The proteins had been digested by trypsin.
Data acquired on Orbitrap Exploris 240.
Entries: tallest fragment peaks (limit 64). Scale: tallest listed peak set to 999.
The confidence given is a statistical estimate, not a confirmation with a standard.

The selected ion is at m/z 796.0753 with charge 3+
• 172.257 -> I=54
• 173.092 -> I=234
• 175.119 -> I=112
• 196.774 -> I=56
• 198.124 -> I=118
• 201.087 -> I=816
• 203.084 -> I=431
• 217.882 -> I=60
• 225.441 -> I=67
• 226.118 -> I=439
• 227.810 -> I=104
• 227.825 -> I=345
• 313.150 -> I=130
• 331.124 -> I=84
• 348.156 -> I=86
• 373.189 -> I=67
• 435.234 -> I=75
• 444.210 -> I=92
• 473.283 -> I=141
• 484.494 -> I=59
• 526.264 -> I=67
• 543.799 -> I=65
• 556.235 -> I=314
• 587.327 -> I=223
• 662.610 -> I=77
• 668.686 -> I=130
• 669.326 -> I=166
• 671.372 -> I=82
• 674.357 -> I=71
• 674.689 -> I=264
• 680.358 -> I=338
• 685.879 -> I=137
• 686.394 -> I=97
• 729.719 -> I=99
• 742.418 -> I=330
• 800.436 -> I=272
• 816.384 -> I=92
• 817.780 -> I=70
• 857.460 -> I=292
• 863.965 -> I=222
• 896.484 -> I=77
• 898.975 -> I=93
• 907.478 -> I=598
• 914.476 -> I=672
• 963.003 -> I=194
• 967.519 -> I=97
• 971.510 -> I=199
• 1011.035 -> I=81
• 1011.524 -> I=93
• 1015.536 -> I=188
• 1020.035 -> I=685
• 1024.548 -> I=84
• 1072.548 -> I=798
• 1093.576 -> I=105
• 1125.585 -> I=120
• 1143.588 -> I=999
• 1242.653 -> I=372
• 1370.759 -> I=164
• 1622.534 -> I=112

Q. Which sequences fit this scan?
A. AEFPQSGADIKVAGTGGGGVNAVQR
Probability correct: 99%
Next best: -

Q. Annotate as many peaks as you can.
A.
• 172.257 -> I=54 n/a
• 173.092 -> I=234 a_2
• 175.119 -> I=112 y_1
• 196.774 -> I=56 n/a
• 198.124 -> I=118 internal-PQ-CO
• 201.087 -> I=816 b_2
• 203.084 -> I=431 n/a
• 217.882 -> I=60 n/a
• 225.441 -> I=67 n/a
• 226.118 -> I=439 internal-PQ
• 227.810 -> I=104 n/a
• 227.825 -> I=345 n/a
• 313.150 -> I=130 internal-PQS
• 331.124 -> I=84 internal-SGAD
• 348.156 -> I=86 b_3
• 373.189 -> I=67 internal-FPQ
• 435.234 -> I=75 n/a
• 444.210 -> I=92 n/a
• 473.283 -> I=141 y_4
• 484.494 -> I=59 n/a
• 526.264 -> I=67 n/a
• 543.799 -> I=65 n/a
• 556.235 -> I=314 b_5-NH3
• 587.327 -> I=223 y_5
• 662.610 -> I=77 n/a
• 668.686 -> I=130 n/a
• 669.326 -> I=166 n/a
• 671.372 -> I=82 n/a
• 674.357 -> I=71 n/a
• 674.689 -> I=264 n/a
• 680.358 -> I=338 y_22+++
• 685.879 -> I=137 y_15++
• 686.394 -> I=97 y_6
• 729.719 -> I=99 n/a
• 742.418 -> I=330 y_16++
• 800.436 -> I=272 y_8
• 816.384 -> I=92 n/a
• 817.780 -> I=70 n/a
• 857.460 -> I=292 y_9
• 863.965 -> I=222 y_19++
• 896.484 -> I=77 n/a
• 898.975 -> I=93 y_20-NH3++
• 907.478 -> I=598 y_20++
• 914.476 -> I=672 y_10
• 963.003 -> I=194 y_21-NH3++
• 967.519 -> I=97 n/a
• 971.510 -> I=199 y_21++
• 1011.035 -> I=81 y_22-H2O++
• 1011.524 -> I=93 y_22-NH3++
• 1015.536 -> I=188 y_11
• 1020.035 -> I=685 y_22++
• 1024.548 -> I=84 n/a
• 1072.548 -> I=798 y_12
• 1093.576 -> I=105 y_23++
• 1125.585 -> I=120 y_13-H2O
• 1143.588 -> I=999 y_13
• 1242.653 -> I=372 y_14
• 1370.759 -> I=164 y_15
• 1622.534 -> I=112 n/a